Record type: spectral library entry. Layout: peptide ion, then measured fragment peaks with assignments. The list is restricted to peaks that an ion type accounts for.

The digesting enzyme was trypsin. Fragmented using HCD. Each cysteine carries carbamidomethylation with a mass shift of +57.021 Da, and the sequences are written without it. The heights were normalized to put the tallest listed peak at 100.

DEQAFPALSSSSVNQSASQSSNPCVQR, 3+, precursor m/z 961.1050
	175.118 / 24.3 "y1"
	217.082 / 18.8 "a2"
	245.076 / 22.8 "b2"
	303.177 / 23.2 "y2"
	373.134 / 50.4 "b3"
	444.172 / 83.2 "b4"
	591.239 / 67.0 "b5"
	659.328 / 86.7 "y5"
	773.374 / 31.0 "y6"
	860.401 / 37.4 "y7"
	872.411 / 18.1 "b8"
	947.434 / 41.6 "y8"
	955.420 / 23.0 "precursor-NH3^3"
	1005.451 / 18.9 "y19^2"
	1146.036 / 100.0 "y22^2"
	1162.526 / 28.4 "y10"
	1562.707 / 21.7 "y14"
Certainty: 0.99

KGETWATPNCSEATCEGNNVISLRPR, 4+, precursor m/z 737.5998
	212.103 / 25.4 "PN internal"
	272.172 / 12.9 "y2"
	472.245 / 8.7 "y12^3"
	505.929 / 8.8 "y13^3"
	563.327 / 36.7 "y10^2"
	573.254 / 19.7 "b10^2"
	602.294 / 9.0 "b5"
	611.360 / 12.2 "y5-NH3"
	627.848 / 23.4 "y11^2"
	672.288 / 9.1 "b12-H2O^2"
	673.331 / 24.8 "b6"
	681.292 / 9.6 "b12^2"
	707.864 / 58.4 "y12^2"
	716.810 / 14.1 "b13^2"
	724.452 / 11.6 "y6-NH3"
	725.340 / 60.1 "y19^3"
	733.096 / 43.7 "precursor-H2O^4"
	733.347 / 69.6 "precursor-NH3^4"
	733.596 / 66.6 "precursor-NH3^4 13C"
	756.367 / 21.4 "b7-H2O"
	758.388 / 81.3 "y13^2"
	774.377 / 88.0 "b7"
	785.398 / 10.6 "y14-NH3^2"
	793.906 / 100.0 "y14^2"
	849.425 / 11.3 "y15-H2O^2"
	858.429 / 45.7 "y15^2"
	892.941 / 10.2 "y16-H2O^2"
	901.943 / 60.7 "y16^2"
	981.960 / 23.7 "y17^2"
	985.471 / 17.8 "b9"
	1038.986 / 9.9 "y18^2"
	1087.507 / 11.9 "y19^2"
Certainty: 0.99